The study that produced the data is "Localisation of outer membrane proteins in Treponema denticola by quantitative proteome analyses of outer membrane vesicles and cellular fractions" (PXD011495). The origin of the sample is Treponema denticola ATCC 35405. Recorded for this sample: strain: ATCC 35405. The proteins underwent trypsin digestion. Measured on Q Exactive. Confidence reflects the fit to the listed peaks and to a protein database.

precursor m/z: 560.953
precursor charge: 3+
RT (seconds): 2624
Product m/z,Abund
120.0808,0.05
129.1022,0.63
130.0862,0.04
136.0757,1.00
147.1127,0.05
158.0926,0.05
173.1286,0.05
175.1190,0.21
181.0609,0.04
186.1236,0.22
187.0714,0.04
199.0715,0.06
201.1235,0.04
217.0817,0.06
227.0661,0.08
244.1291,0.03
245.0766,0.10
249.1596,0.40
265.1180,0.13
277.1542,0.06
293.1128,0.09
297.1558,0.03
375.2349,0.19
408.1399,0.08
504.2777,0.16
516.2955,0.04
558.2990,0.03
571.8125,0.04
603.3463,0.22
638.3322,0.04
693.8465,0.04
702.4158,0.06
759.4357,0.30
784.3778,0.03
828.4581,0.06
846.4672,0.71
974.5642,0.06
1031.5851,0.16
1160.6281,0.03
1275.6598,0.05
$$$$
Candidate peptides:
1. IYEDEGKSGVVESLR, 0.99
Modifications: none
Molecular formula: C72H117N19O27
Calculated monoisotopic mass: 1679.8366 Da
Explained intensity: 85%
Bonds covered: 13 of 14
Organism: Treponema denticola
Order taken from the database: S13-L14
Assigned peaks: 136.08 -> immonium Y, 158.09 -> y1-NH3, 173.13 -> int. SL-CO, 175.12 -> y1, 186.12 -> int. GK, 187.07 -> int. EG, 199.07 -> int. ES-H2O, 201.12 -> int. SL, 217.08 -> int. ES, 227.07 -> int. ED-H2O, 244.13 -> y4-NH3++, 245.08 -> int. ED, 249.16 -> a2, 265.12 -> int. YE-CO, 277.15 -> b2, 293.11 -> int. YE, 375.23 -> y3, 408.14 -> int. YED, 504.28 -> y4, 516.30 -> y10++, 571.81 -> y11-H2O++, 603.35 -> y5, 638.33 -> y12++, 693.85 -> y13-H2O++, 702.42 -> y6, 759.44 -> y7, 784.38 -> y14++, 828.46 -> y8-H2O, 846.47 -> y8, 974.56 -> y9, 1031.59 -> y10, 1160.63 -> y11, 1275.66 -> y12